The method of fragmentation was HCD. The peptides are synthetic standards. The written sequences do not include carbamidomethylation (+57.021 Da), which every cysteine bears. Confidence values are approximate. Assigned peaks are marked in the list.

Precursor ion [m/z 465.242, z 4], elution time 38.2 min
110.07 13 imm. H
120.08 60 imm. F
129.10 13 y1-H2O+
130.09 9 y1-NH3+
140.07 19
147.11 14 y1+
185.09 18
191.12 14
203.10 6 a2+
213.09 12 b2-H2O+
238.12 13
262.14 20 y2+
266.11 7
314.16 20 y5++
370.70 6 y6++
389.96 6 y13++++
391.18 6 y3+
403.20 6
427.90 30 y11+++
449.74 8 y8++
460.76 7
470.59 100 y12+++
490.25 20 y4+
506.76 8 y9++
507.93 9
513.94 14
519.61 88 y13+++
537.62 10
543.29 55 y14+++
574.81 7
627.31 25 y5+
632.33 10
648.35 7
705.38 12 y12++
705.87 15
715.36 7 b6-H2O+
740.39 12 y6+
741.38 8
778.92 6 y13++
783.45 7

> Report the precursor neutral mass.
Evaluating 4 × (m/z − 1.00728) gives 1856.939 Da.

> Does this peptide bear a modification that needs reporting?
No reportable modification.

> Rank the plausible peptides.
1) ETAFQRINSALHVEDK, probability 0.99